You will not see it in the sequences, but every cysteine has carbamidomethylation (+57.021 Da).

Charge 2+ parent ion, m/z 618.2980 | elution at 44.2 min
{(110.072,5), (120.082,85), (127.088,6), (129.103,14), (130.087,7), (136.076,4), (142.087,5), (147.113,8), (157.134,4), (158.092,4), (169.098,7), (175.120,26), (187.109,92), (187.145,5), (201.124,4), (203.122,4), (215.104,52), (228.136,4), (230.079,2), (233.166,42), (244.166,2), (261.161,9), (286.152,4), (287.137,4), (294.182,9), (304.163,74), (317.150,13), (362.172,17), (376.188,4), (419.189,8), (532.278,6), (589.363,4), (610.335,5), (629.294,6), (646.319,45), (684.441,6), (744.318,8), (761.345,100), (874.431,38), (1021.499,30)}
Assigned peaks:
175.120,y1
304.163,y2
419.189,y3
532.278,y4
646.319,y5
761.345,y6
874.431,y7
1021.499,y8
215.104,b2
362.172,b3
158.092,y1-NH3
286.152,y2-H2O
287.137,y2-NH3
629.294,y5-NH3
744.318,y6-NH3
187.109,a2
228.136,int NL
230.079,int DN
233.166,int FI-CO
261.161,int FI
376.188,int FID
120.082,Imm-F
Leading candidate: N[Deamidated]VFIDNLDER
Match probability: 99%
Modified residues: deamidation on N1; Molecular formula: C53H82N14O20; Theoretical neutral mass: 1234.5830 Da; Precursor error: -1.2 ppm; Bonds covered: 8 of 9; Source protein: Histone-lysine N-methyltransferase SUV39H1 (SUV39H1, O43463); Location: 334-343; Stretches of unproven order: N1-V2

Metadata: Organism: Homo sapiens. These are HCD spectra.